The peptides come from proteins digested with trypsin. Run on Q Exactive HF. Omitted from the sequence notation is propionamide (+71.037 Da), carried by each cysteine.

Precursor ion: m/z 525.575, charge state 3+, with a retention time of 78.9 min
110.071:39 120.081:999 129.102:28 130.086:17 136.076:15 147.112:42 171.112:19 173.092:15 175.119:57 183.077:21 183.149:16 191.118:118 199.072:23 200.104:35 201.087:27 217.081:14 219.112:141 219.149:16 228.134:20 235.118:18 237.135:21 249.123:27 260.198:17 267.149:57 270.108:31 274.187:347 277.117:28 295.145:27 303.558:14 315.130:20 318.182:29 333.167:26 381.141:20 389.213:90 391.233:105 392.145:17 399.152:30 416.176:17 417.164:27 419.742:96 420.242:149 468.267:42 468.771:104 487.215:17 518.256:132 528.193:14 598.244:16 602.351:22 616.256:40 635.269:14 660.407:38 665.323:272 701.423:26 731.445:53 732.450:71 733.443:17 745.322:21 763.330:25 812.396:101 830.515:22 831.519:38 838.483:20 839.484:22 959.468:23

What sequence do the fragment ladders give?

Precursor m/z = 525.575, charge = 3+, neutral mass = 1573.703 Da.

y ions: C-terminus first, starting mass water plus a proton (19.018):
y1 175.119: +156.101 = R
y2 274.187: +99.068 = V
y3 389.213: +115.026 = D
y4 518.256: +129.043 = E
y5 665.323: +147.067 = F
y6 812.396: +147.073 = F
y7 959.468: +147.072 = F
The gap from the last y ion to the whole peptide (MH+) is 615.24, which corresponds to an unassigned stretch

b ladder as read from the N-terminus, with a proton (1.007) as the base:
b2 200.104: +199.097 = a gap consistent with A + Q
b3 315.130: +115.026 = D
b4 416.176: +101.046 = T
b5 487.215: +71.039 = A
b6 616.256: +129.041 = E
b7 763.330: +147.074 = F

What the steps support is [gap 199.097]DTAEFFFEDVR; they leave the rest open.

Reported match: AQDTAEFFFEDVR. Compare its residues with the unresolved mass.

The gap of 199.097 is AQ, calculated 199.096.
Peptide mass: 1573.705 Da (calculated).

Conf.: 99%
Assignments: imm F (120.081), y2 (274.187), y5 (665.323), y4 (518.256), y6 (812.396), y3 (389.213), int(FF-CO) (267.149), y1 (175.119), b6 (616.256), b2 (200.104), b4-NH3 (399.152), int(EF) (277.117), int(AE) (201.087), int(DTAE) (417.164), int(EF-CO) (249.123), int(FF) (295.145), y5++ (333.167), b7 (763.330), y7 (959.468), int(DT-H2O) (199.072), b2-NH3 (183.077), b7-H2O (745.322), b3 (315.130), b4 (416.176), b5 (487.215), int(FED) (392.145), b6-H2O (598.244), int(TA) (173.092), int(DT) (217.081)